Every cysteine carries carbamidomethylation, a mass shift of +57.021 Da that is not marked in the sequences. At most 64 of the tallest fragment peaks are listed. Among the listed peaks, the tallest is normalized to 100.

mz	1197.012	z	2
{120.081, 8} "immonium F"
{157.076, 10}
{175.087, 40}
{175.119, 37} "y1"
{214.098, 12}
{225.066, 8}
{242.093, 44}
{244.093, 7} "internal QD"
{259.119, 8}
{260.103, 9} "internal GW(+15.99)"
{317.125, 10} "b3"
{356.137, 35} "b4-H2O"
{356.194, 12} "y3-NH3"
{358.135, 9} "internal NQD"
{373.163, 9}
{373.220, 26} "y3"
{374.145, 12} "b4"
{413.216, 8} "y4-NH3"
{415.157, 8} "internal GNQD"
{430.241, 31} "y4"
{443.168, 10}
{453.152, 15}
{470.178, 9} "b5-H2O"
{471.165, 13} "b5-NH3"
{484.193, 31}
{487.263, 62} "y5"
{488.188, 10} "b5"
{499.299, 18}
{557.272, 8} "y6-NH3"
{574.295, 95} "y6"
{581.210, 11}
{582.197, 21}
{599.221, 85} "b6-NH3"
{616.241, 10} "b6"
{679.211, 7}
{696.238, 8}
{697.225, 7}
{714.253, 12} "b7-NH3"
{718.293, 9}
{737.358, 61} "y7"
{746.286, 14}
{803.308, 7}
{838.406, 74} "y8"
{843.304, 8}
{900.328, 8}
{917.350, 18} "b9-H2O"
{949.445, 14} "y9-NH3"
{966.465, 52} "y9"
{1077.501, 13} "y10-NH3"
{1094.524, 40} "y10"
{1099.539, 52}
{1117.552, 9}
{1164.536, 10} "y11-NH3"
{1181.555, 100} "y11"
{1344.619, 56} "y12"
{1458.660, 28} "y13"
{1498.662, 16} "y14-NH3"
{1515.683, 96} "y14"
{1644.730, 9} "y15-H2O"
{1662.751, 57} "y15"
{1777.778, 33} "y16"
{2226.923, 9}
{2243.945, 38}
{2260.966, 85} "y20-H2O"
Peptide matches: {"GGW(+15.99)GNQDFGNYSQQTYSGGPTR": 0.70}

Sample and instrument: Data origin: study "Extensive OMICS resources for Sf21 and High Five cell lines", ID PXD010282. The study covers Spodoptera frugiperda and Trichoplusia ni. Experimental condition: strain: Sf21; material: cells; extract: tryptic peptides, high pH reversed-phase prefractionated; method: MaxQuant Andromeda peak list, HCD FTMS. For digestion, trypsin was used. Processing: isotope clusters collapsed and converted to charge 1; other peaks left as measured.